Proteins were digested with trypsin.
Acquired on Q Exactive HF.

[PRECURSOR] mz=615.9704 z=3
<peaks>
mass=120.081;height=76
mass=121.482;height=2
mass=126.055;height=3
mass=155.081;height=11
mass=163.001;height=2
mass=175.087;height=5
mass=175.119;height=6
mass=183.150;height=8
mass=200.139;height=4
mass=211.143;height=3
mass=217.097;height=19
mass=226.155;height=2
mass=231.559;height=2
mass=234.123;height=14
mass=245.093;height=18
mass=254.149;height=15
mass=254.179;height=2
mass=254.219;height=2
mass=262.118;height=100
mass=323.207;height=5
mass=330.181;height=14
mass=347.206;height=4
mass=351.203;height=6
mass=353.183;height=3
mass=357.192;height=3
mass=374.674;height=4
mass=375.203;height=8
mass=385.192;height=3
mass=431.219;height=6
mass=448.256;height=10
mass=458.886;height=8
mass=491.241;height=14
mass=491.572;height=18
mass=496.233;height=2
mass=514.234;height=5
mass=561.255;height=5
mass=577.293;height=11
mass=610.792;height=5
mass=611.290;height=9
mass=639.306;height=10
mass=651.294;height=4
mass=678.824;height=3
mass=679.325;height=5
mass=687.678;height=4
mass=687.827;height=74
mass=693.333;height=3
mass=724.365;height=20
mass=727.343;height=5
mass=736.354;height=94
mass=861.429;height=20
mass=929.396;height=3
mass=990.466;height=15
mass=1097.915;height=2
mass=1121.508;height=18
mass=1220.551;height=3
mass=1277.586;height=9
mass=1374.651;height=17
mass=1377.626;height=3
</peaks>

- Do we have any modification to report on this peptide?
  No modification to report.

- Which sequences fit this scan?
  FNLPPGVMEHFETATR
Assignment confidence: 99%

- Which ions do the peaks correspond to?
  120.081: immonium F, 155.081: int(PG), 175.119: y1, 183.150: int(LP-CO), 211.143: int(LP), 234.123: a2, 245.093: b2-NH3, 254.149: int(PGV), 262.118: b2, 330.181: y3-NH3, 347.206: y3, 351.203: int(PPGV), 357.192: b3-H2O, 375.203: b3, 385.192: int(PGVM), 431.219: y7²⁺, 448.256: y4, 491.241: y13³⁺, 491.572: y13³⁺ M+1, 514.234: int(PGVME), 561.255: y9²⁺, 577.293: y5, 610.792: y10²⁺, 611.290: int(PPGVME), 639.306: y11²⁺, 651.294: int(PGVMEH), 678.824: y12-H2O²⁺, 679.325: y12-NH3²⁺, 687.827: y12²⁺, 724.365: y6, 727.343: y13-H2O²⁺, 736.354: y13²⁺, 861.429: y7, 990.466: y8, 1121.508: y9, 1220.551: y10, 1277.586: y11, 1374.651: y12